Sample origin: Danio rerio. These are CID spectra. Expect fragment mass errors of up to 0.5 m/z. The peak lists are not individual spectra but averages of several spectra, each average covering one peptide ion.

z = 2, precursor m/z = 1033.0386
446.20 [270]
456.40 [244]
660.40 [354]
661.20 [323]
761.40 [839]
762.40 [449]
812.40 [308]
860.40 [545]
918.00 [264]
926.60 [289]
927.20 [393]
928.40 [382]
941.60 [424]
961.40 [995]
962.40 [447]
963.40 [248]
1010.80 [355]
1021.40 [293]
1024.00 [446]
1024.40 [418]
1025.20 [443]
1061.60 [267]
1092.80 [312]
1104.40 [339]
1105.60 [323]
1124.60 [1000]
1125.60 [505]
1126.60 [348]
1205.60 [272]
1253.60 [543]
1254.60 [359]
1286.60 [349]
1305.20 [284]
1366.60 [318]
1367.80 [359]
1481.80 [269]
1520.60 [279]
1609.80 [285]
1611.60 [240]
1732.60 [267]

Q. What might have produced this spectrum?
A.
1) VISGVQDLEYTVTDVIEGK (firm, 99%)

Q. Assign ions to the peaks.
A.
446.20,y_4
456.40,b_5
660.40,y_6
761.40,y_7
762.40,y_7 isotope
812.40,b_8
860.40,y_8
918.00,y_17-H2O 2+
927.20,y_17 2+
941.60,b_9
961.40,y_9
962.40,y_9 isotope
1024.00,parent-H2O 2+
1104.40,b_10
1124.60,y_10
1125.60,y_10 isotope
1205.60,b_11
1253.60,y_11
1254.60,y_11 isotope
1286.60,b_12-H2O
1366.60,y_12
1481.80,y_13
1520.60,b_14
1609.80,y_14
1732.60,b_16